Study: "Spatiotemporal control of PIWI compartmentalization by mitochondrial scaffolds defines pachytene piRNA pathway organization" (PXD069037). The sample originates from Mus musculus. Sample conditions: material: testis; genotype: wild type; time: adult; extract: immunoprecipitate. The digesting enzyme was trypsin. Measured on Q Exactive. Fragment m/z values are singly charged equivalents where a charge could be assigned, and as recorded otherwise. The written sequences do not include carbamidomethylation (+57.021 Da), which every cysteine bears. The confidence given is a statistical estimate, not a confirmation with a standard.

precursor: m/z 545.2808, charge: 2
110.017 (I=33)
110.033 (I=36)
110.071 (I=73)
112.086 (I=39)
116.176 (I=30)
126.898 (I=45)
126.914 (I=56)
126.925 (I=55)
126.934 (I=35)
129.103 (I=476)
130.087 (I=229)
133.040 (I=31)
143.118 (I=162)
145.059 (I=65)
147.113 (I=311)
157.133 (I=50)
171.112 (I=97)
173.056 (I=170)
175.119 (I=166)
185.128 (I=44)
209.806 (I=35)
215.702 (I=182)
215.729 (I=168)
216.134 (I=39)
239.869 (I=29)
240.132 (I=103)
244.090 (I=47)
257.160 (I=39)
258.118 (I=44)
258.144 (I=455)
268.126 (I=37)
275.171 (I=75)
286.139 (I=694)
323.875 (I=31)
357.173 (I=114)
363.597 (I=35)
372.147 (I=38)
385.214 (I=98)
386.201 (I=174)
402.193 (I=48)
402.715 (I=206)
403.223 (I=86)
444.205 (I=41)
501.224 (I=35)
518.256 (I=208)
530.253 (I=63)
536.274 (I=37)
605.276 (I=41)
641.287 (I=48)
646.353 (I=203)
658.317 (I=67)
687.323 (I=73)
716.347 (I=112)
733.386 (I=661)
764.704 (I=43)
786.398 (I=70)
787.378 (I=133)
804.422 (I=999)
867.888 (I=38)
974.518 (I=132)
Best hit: N[Deamidated]GIASKDQQK, 99%
Chemical formula: C44H76N14O18
Monoisotopic mass: 1088.5462 Da
Explained intensity: 77%
Backbone bonds with an ion: 9 of 9
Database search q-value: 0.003
Protein match: Ankyrin repeat, SAM and basic leucine zipper domain-containing protein 1 (Asz1, Q8VD46)
Position in protein: 316-325
Taxon: Mus musculus
Measured neutral mass: 1088.547 Da
Explained peaks: {"y1-18": 129.10, "y1-17": 130.09, "int GI-28": 143.12, "a2": 145.06, "y1": 147.11, "int IA-28": 157.13, "int GI": 171.11, "b2": 173.06, "int IA": 185.13, "int SK": 216.13, "int DQ": 244.09, "y2-18": 257.16, "a3": 258.14, "b3-18": 268.13, "y2": 275.17, "b3": 286.14, "b4": 357.17, "y3-17": 386.20, "y7^2+": 402.72, "y3": 403.22, "b5": 444.21, "y4-17": 501.22, "y4": 518.26, "prec-18^2+": 536.27, "y5": 646.35, "b7": 687.32, "y6-17": 716.35, "y6": 733.39, "y7-18": 786.40, "y7": 804.42, "y9": 974.52}